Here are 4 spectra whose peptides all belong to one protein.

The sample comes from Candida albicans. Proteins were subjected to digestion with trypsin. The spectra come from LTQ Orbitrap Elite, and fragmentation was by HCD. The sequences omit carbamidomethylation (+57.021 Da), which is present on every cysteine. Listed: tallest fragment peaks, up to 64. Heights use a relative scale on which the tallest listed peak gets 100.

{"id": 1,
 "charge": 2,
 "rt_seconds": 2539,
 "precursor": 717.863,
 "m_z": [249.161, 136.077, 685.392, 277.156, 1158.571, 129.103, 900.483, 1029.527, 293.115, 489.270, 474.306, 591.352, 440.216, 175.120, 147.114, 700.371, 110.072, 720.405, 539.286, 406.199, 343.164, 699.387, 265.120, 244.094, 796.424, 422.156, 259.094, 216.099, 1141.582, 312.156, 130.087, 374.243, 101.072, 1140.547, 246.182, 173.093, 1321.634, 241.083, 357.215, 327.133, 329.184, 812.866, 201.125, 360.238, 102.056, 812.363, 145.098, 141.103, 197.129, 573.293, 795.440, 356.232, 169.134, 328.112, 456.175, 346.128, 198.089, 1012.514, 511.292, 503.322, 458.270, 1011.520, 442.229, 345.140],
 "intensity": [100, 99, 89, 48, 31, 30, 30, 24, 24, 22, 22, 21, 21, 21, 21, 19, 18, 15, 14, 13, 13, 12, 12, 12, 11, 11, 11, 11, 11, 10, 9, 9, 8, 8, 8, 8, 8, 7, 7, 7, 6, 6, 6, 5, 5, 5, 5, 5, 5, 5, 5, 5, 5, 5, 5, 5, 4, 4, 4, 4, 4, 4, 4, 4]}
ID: IYEESQPVDQVK
Estimated probability: 99%
Fragment annotation: {"249.161": "a2", "136.077": "imm Y", "685.392": "y6", "277.156": "b2", "1158.571": "y10", "129.103": "y1-H2O", "900.483": "y8", "1029.527": "y9", "293.115": "YE internal", "489.270": "y4", "440.216": "QPVD internal", "147.114": "y1", "539.286": "PVDQV internal", "406.199": "b3", "343.164": "VDQ internal", "265.120": "YE-CO internal", "244.094": "DQ internal", "796.424": "y7-NH3", "422.156": "YEE internal", "259.094": "EE internal", "216.099": "SQ internal", "312.156": "PVD internal", "130.087": "y1-NH3", "374.243": "y3", "101.072": "imm Q", "246.182": "y2", "1321.634": "y11", "241.083": "EE-H2O internal", "357.215": "y3-NH3", "327.133": "ESQ-H2O internal", "102.056": "imm E", "197.129": "PV internal", "795.440": "y7-H2O", "356.232": "y3-H2O", "169.134": "PV-CO internal", "346.128": "EES internal", "198.089": "SQ-H2O internal", "1012.514": "y9-H2O isotope", "1011.520": "y9-H2O", "442.229": "y8-NH3++", "345.140": "ESQ internal"}

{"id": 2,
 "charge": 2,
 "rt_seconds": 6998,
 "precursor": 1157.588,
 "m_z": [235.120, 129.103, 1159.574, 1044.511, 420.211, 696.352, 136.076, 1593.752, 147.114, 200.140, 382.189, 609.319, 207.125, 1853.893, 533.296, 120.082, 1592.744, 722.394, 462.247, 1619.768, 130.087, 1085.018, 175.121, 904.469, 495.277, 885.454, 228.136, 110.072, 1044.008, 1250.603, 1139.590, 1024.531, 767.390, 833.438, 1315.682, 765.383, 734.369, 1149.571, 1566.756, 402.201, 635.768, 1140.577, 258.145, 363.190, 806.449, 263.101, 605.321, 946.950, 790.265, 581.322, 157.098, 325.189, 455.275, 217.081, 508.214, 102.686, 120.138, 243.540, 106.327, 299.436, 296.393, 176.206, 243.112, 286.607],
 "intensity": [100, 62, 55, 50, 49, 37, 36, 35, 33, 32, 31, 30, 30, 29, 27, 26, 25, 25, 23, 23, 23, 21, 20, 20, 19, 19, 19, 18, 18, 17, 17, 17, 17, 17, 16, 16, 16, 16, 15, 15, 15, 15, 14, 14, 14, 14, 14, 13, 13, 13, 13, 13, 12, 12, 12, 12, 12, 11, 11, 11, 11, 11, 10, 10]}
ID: NLPHFIYNYQGSLAYIGSEK
Estimated probability: 99%
Fragment annotation: {"129.103": "y1-H2O", "420.211": "y4", "696.352": "y6", "136.076": "imm Y", "1593.752": "y14 isotope", "147.114": "y1", "200.140": "a2", "382.189": "PHF internal", "609.319": "b5", "533.296": "y5", "120.082": "imm F", "1592.744": "y14", "722.394": "b6", "462.247": "b4", "130.087": "y1-NH3", "885.454": "b7", "228.136": "b2", "110.072": "imm H", "1044.008": "y18++", "1024.531": "y10", "767.390": "y7", "765.383": "b13-H2O++", "402.201": "y4-H2O", "258.145": "y2-H2O", "363.190": "y3", "581.322": "a5", "325.189": "b3"}

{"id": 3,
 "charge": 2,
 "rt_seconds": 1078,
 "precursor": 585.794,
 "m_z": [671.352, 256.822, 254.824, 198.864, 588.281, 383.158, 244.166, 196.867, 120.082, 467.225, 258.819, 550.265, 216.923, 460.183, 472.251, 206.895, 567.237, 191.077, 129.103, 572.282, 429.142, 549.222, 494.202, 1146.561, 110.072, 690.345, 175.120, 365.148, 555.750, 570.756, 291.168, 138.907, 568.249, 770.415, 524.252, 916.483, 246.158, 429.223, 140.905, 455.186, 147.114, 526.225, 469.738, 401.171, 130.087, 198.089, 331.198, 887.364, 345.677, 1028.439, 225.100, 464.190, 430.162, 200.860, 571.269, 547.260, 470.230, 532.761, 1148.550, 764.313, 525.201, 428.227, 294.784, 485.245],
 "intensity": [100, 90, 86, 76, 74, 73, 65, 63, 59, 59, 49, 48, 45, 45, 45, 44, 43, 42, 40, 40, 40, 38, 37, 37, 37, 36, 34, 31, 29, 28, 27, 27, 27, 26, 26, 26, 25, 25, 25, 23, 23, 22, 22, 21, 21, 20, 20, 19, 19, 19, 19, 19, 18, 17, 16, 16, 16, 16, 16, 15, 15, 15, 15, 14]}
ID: (pyro)-QSTTVVSGHSGK
Estimated probability: 99%
Fragment annotation: {"671.352": "y7", "383.158": "b4-H2O", "129.103": "y1-H2O", "572.282": "y6", "110.072": "imm H", "291.168": "y3", "770.415": "y8", "147.114": "y1", "401.171": "b4", "130.087": "y1-NH3", "428.227": "y4", "485.245": "y5"}

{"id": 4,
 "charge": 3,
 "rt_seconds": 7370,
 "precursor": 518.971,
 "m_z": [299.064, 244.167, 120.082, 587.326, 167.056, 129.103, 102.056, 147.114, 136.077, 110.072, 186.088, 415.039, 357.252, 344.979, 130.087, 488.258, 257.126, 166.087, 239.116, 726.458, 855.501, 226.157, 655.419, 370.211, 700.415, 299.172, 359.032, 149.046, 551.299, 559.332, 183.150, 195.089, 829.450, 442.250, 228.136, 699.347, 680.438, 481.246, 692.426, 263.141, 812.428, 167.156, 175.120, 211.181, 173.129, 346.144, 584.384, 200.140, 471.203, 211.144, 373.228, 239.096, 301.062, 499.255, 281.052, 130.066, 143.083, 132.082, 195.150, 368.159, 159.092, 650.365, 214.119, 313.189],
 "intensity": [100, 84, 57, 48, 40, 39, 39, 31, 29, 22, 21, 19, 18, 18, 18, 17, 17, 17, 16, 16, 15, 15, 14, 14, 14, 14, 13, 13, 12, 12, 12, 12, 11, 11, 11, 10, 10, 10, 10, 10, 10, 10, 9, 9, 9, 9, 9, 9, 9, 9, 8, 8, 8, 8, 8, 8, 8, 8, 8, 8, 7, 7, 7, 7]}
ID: KLMDVIEAANILPK
Estimated probability: 99%
Fragment annotation: {"244.167": "y2", "587.326": "b5", "129.103": "y1-H2O", "102.056": "imm E", "147.114": "y1", "357.252": "y3", "130.087": "y1-NH3", "488.258": "b4", "257.126": "AAN internal", "726.458": "y7", "855.501": "y8", "226.157": "y2-H2O", "655.419": "y6", "370.211": "AANI internal", "700.415": "b6", "299.172": "ANI internal", "559.332": "a5", "829.450": "b7", "812.428": "b7-NH3", "346.144": "MDV internal", "584.384": "y5", "373.228": "b3"}

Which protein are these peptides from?
NADH:ubiquinone reductase (non-electrogenic) (NDE1, Q5AEC9).

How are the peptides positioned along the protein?
IYEESQPVDQVK (77-88), QSTTVVSGHSGK (189-200), KLMDVIEAANILPK (262-275), NLPHFIYNYQGSLAYIGSEK (497-516).

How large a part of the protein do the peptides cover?
They account for 58 of the protein's 574 residues (10%).